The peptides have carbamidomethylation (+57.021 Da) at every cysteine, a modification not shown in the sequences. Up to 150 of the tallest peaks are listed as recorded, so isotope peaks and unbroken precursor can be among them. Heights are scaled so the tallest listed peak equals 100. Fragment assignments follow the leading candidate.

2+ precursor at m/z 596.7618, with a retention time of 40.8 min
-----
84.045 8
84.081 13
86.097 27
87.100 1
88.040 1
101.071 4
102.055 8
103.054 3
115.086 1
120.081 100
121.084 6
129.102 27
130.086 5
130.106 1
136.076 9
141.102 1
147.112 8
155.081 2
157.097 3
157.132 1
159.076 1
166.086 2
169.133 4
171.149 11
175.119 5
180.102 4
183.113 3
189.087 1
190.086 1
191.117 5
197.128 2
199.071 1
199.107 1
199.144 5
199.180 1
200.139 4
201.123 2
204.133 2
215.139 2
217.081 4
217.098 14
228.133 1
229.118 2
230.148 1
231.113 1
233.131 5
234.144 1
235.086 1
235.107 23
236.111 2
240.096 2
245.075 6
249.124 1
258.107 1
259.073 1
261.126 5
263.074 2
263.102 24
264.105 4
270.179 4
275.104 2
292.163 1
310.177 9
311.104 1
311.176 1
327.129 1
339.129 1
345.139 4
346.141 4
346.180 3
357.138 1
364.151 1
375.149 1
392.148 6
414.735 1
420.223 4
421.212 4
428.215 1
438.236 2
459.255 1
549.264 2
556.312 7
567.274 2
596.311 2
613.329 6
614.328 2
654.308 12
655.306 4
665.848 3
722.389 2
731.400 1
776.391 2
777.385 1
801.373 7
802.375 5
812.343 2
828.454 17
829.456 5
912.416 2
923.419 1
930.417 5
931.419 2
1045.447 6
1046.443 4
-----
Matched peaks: 84.045 = imm(E-H2O), 84.081 = imm(K-NH3), 88.040 = imm(D), 101.071 = imm(Q), 102.055 = imm(E), 120.081 = imm(F), 121.084 = imm(F) isotope, 129.102 = y1-H2O, 130.086 = y1-NH3, 130.106 = y1-H2O isotope, 136.076 = imm(Y), 147.112 = y1, 189.087 = internal-SE-CO, 199.071 = internal-SE-H2O, 217.081 = internal-SE, 235.107 = a2, 236.111 = a2 isotope, 240.096 = internal-EQ-H2O, 245.075 = internal-DE, 258.107 = internal-EQ, 263.102 = b2, 264.105 = b2 isotope, 292.163 = y2-H2O, 310.177 = y2, 327.129 = internal-SEQ-H2O, 345.139 = internal-SEQ, 364.151 = a3, 392.148 = b3, 420.223 = y3-H2O, 421.212 = y3-NH3, 438.236 = y3, 549.264 = y4-H2O, 567.274 = y4, 654.308 = y5, 655.306 = y5 isotope, 801.373 = y6, 802.375 = y6 isotope, 912.416 = y7-H2O, 930.417 = y7, 931.419 = y7 isotope, 1045.447 = y8, 1046.443 = y8 isotope
Proposed peptide: FDEFSEQYK
P(correct): 99%
Alternative assignments: none found
Chemical formula: C55H73N11O19
Calculated mass: 1191.5084 Da
Precursor mass error: +0.5 ppm
Intensity explained: 63%
Cleavages seen: 8 of 8
Taxon: Phaeocystis antarctica
Precursor neutral mass: 1191.509 Da

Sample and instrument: Sample species: Phaeocystis antarctica. Protease: trypsin. The measurements were made on Q Exactive.